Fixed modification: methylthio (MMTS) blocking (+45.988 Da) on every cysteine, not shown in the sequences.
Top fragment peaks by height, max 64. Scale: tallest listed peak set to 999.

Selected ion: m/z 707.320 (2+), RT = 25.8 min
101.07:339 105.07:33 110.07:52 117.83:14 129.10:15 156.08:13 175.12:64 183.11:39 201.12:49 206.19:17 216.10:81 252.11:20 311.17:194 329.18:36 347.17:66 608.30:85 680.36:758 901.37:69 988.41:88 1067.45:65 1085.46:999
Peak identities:
mz,ion
175.12,y1 +R
347.17,y3 +GD
901.37,y8
988.41,y9 +S
1085.46,y10 +P
201.12,b2 +IS
329.18,b3 +Q
1067.45,y10-H2O
183.11,b2-H2O
311.17,b3-H2O
101.07,Imm-Q
110.07,Imm-H
Best match: ISQPSTDNSHGDR - firm
PTMs: none | Intensity explained: 67% | Bond coverage: 6 of 12 | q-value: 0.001 | Cleavage: one end was not made by the enzyme

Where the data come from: Digestion was done with trypsin. Instrument used: LTQ Orbitrap Elite.